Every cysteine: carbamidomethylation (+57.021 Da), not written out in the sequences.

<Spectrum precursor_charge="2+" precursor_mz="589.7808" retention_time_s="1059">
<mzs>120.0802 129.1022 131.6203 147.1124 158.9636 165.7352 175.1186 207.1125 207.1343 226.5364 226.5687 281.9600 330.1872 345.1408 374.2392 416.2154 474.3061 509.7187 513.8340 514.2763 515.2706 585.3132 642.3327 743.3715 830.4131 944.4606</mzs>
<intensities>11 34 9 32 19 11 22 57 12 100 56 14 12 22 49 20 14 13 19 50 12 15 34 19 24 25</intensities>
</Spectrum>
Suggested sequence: SFNSTGAPGAGGR [99%]
Modifications: none; Molecular formula: C48H75N17O18; Calculated monoisotopic mass: 1177.5476 Da; Backbone bonds with an ion: 7 of 12; Neutral mass: 1177.547 Da; Order not shown by the fragments: S1-F2, P8-G12
Fragment assignments: 120.08 F immonium; 175.12 y(1); 207.11 a(2); 514.28 y(6); 585.31 y(7); 642.33 y(8); 743.37 y(9); 830.41 y(10); 944.46 y(11)

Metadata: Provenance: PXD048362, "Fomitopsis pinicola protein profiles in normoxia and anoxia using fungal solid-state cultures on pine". Species of origin: Fomitopsis pinicola. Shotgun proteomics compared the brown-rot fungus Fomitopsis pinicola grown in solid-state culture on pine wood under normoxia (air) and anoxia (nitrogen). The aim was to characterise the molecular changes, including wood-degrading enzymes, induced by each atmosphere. The enzyme used for digestion was trypsin. The mass spectrometer was Orbitrap Exploris 480.